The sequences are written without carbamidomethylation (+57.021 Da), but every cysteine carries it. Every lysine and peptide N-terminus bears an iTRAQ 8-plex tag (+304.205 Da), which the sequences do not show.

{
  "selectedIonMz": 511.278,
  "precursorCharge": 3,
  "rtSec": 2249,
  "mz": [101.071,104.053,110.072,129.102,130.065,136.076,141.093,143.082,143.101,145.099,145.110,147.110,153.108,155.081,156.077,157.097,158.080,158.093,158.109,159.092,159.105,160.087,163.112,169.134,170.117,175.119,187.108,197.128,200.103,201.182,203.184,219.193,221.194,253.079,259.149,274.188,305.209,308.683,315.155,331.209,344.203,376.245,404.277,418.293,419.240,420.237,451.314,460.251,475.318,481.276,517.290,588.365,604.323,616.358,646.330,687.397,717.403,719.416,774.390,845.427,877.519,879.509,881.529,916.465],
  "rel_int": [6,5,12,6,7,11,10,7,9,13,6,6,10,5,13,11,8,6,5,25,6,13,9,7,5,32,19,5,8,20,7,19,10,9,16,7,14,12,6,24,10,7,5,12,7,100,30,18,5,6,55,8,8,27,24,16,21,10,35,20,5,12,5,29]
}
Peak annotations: int. GV-CO 129.102 | int. AA 143.082 | int. GV 157.097 | y1-NH3 158.093 | W immonium 159.092 | int. PV-CO 169.134 | y1 175.119 | int. PV 197.128 | int. AAG 200.103 | y2 274.188 | y5-NH3²⁺ 315.155 | y3 331.209 | b1 420.237 | y4 460.251 | b2 517.290 | a3 588.365 | b3 616.358 | y5 646.330 | b4 687.397 | y7 774.390 | y8 845.427 | y9 916.465
Candidate: DPVAAGAWEGVR - 0.99
Calculated monoisotopic mass: 1530.8097 Da
Bonds covered: 10 of 11
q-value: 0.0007
Precursor neutral mass: 1530.812 Da

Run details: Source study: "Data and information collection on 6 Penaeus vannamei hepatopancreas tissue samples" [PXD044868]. Derived from Penaeus vannamei. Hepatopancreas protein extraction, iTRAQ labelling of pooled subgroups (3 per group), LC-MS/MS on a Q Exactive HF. Sample details: material: hepatopancreas; treatment: white spot syndrome virus infection; time: 12 h post infection. Peptides were produced with trypsin as the protease. The instrument in this experiment was Q Exactive HF.